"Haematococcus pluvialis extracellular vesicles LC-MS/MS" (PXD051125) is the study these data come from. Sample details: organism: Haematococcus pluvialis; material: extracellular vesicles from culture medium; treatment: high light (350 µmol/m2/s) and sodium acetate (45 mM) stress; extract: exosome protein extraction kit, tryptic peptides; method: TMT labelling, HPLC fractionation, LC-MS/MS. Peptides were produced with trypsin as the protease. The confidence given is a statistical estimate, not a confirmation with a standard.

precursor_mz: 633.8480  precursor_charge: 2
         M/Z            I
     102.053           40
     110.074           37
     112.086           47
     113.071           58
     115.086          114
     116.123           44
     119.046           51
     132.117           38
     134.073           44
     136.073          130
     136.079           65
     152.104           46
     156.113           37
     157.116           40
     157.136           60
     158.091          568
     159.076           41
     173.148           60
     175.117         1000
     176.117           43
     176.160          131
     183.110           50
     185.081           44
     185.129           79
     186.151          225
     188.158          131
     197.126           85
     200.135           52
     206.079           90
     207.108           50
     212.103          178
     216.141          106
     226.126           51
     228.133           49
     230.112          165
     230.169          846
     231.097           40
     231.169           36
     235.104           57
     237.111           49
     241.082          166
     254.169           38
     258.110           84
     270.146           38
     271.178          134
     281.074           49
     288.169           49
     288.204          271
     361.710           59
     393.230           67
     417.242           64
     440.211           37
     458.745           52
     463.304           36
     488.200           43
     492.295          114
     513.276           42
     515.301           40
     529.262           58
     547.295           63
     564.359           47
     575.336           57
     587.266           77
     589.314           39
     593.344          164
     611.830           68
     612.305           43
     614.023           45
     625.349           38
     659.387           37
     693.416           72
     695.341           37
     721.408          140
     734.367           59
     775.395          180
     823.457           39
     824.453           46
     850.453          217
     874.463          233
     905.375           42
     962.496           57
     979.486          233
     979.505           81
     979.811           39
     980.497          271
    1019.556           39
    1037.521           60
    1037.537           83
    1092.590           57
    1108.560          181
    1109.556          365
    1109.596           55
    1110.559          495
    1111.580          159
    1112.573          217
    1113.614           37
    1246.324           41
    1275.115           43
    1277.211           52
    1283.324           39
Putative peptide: (+229.16)-YVTQEELR
Chance of being right: 99%
Modifications: a TMT 6/10/11-plex tag on the N-terminus
Calculated monoisotopic mass: 1265.6819 Da
Matched intensity: 46%
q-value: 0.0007
Neutral mass: 1265.681 Da
Peak identities:
112.086,immonium R-NH3
136.073,immonium Y
158.091,y1-NH3+
175.117,y1+
230.169,cleaved tag
271.178,y2-NH3+
288.204,y2+
393.230,b1+
417.242,y3+
488.200,internal TQEE
492.295,b2+
529.262,y4-NH3+
575.336,b3-H2O+
593.344,b3+
693.416,a4+
721.408,b4+
775.395,y6+
850.453,b5+
874.463,y7+
979.486,b6+
980.497,b6+ M+1
1092.590,b7+